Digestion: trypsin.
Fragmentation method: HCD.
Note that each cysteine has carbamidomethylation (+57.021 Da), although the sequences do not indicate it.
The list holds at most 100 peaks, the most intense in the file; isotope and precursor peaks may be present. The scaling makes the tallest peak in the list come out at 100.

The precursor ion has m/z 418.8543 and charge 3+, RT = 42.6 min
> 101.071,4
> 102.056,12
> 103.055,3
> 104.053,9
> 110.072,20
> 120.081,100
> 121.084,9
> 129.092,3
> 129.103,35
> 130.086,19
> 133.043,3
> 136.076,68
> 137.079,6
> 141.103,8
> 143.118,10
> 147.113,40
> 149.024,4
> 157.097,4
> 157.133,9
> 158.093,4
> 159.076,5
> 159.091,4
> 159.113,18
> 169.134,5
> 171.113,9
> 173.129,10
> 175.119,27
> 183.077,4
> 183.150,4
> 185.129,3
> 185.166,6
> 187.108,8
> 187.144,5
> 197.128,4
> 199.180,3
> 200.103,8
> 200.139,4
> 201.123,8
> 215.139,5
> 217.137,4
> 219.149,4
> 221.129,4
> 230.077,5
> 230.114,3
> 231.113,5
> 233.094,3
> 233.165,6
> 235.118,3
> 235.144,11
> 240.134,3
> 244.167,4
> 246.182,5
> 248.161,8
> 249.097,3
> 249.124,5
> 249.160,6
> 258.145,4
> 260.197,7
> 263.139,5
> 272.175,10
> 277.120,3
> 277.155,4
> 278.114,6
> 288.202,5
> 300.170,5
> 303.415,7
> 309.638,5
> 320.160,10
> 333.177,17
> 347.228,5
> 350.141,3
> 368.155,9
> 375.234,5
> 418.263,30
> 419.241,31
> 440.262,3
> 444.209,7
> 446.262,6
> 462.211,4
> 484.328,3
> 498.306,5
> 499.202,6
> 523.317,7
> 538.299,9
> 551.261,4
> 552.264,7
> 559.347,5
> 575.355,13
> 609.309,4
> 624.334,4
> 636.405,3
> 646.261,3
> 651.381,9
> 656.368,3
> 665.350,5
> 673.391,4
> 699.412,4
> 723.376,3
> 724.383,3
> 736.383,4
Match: TEHMFFEGEK [99%]
Modified residues: none | Elemental formula: C56H79N13O18S | Calculated monoisotopic mass: 1253.5387 Da | Precursor mass error: +1.9 ppm | Intensity explained: 33% | Neutral mass: 1253.541 Da | Order not shown by the fragments: T1-H3, G8-E9
Assigned peaks: imm(F) at 120.081, y1 at 147.113, y1-H2O at 129.103, imm(H) at 110.072, y1-NH3 at 130.086, y3 at 333.177, imm(E) at 102.056, b3 at 368.155, imm(F) isotope at 121.084, imm(M) at 104.053, y7++ at 444.209, b4 at 499.202, y4 at 462.211, y2-H2O at 258.145, b3-H2O at 350.141, b5 at 646.261